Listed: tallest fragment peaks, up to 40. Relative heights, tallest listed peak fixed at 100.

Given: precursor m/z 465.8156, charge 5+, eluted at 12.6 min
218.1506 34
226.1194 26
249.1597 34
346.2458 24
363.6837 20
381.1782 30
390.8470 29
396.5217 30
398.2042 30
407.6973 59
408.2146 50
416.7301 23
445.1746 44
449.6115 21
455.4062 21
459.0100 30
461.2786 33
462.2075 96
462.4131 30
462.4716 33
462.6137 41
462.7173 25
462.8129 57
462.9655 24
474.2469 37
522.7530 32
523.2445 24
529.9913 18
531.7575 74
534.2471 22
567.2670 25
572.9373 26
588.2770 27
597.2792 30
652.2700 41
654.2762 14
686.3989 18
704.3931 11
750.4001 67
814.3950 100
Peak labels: 218.1506 y2 | 346.2458 y3 | 461.2786 y4 | 704.3931 y6 | 416.7301 y7++ | 474.2469 y8++ | 531.7575 y9++ | 597.2792 y10++ | 572.9373 y14+++ | 462.2075 b4 | 408.2146 y7-NH3++ | 522.7530 y9-H2O++ | 523.2445 y9-NH3++ | 588.2770 y10-H2O++ | 398.2042 b4-CH4SO | 445.1746 b4-NH3 | 462.4131 prec-NH3^5 | 462.6137 prec-NH3^5 13C | 462.8129 prec-NH3^5 13C2
Peptide: KM[Oxidation]ADFHKEEMDDQDKDKAK
Probability: 95%
Molecular formula: C96H153N27O36S2; Backbone bonds with an ion: 10 of 18; From protein: Thyroid hormone receptor-associated protein 3 (THRAP3, Q9Y2W1); Neutral mass: 2324.042 Da; Residues whose order the peaks leave open: K1-D4, H6-E9, D14-K15, A18-K19

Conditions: The sample is from Homo sapiens. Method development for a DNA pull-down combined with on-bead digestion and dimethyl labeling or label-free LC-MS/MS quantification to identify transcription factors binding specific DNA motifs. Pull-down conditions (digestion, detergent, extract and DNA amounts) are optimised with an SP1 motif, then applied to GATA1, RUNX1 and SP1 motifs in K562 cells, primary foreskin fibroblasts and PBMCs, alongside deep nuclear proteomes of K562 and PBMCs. Sample conditions: treatment: SP1 motif DNA; method: label-free; reduction/alkylation: TCEP and MMTS. Protein cleavage by trypsin. Dissociation method: HCD.